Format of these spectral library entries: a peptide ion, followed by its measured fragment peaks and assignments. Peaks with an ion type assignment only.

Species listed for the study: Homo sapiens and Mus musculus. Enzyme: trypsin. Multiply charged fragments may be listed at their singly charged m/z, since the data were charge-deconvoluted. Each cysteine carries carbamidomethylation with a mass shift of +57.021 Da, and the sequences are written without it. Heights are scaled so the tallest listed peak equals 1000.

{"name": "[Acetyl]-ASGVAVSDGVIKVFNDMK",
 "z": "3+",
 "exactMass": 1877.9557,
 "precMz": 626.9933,
 "productMz": [114.055, 120.080, 129.102, 143.117, 147.112, 171.113, 183.076, 201.086, 240.097, 244.128, 258.107, 278.151, 357.175, 428.211, 575.814, 654.286, 811.430, 839.934, 881.450, 1352.680, 1451.757, 1522.782],
 "relInt": [69, 76, 131, 80, 76, 39, 79, 29, 234, 38, 201, 124, 110, 32, 69, 67, 36, 39, 64, 298, 264, 1000],
 "assignment": ["b1", "immonium F", "y1-H2O", "VA-CO internal", "y1", "VA internal", "b2-H2O", "b2", "b3-H2O", "SGV internal", "b3", "y2", "b4", "b5", "y10++", "y5", "y15++", "y16++", "y7", "y12", "y13", "y14"]}
Posterior probability: 99%